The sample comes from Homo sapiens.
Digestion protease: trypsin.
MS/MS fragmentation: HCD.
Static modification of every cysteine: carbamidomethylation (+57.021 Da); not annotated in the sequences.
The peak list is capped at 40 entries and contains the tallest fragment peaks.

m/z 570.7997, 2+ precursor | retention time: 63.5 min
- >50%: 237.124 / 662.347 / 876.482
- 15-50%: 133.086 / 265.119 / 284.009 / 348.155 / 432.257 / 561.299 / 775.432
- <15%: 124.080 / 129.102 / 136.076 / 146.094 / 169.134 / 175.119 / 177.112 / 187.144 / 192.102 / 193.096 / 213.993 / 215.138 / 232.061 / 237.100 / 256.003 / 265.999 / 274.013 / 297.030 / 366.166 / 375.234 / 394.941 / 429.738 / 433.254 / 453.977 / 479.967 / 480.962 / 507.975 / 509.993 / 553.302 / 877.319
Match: TYTITEGSLR [very high, 99%]
Mods: none | Formula: C49H81N13O18 | Error: +2.3 ppm | Explained intensity: 70% | Stretches of unproven order: T1-Y2, S8-L9
What each peak is: 136.076 [immonium Y] | 175.119 [y1+] | 187.144 [internal TI-CO] | 215.138 [internal TI] | 237.124 [a2+] | 265.119 [b2+] | 348.155 [b3-H2O+] | 366.166 [b3+] | 375.234 [y3+] | 429.738 [y8-H2O++] | 432.257 [y4+] | 561.299 [y5+] | 662.347 [y6+] | 775.432 [y7+] | 876.482 [y8+]